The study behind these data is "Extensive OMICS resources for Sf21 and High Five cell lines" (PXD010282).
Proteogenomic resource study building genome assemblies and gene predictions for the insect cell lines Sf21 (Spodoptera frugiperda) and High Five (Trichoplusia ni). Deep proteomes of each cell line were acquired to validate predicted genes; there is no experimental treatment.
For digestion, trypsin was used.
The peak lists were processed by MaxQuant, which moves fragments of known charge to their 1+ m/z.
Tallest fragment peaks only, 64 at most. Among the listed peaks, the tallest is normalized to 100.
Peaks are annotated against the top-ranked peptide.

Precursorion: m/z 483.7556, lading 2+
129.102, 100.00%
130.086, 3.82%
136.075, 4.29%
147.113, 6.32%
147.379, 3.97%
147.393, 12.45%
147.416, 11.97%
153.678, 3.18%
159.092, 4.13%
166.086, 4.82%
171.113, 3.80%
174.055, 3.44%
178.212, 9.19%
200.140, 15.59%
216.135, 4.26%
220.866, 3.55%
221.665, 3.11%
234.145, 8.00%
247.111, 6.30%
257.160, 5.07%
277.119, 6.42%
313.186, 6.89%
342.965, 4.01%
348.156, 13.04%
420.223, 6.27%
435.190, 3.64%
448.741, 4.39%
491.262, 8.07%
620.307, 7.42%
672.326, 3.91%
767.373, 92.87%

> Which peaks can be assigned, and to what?
| m/z | ion |
|---|---|
| 147.11 | y1 |
| 234.15 | y2 |
| 420.22 | y3 |
| 491.26 | y4 |
| 620.31 | y5 |
| 767.37 | y6 |
| 200.14 | b2 |
| 129.10 | y1-H2O |
| 130.09 | y1-NH3 |
| 216.14 | y2-H2O |
| 277.12 | FE internal |
| 348.16 | FEA internal |
| 159.09 | immonium W |

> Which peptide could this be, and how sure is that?
AKFEAWSK
Confidence: 99%
Other candidates: nothing close

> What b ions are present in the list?
b2.

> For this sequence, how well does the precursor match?
Calc. m/z 483.7558, error -0.4 ppm.

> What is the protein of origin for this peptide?
SFRICE_037885 (SFRICE_037885, A0A2H1WH92, Spodoptera frugiperda), residues 57 to 64 (shared; other genes: 2).

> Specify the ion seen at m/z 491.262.
mz=491.262; ion=y4; description=the last 4 residues (AWSK), charge 1+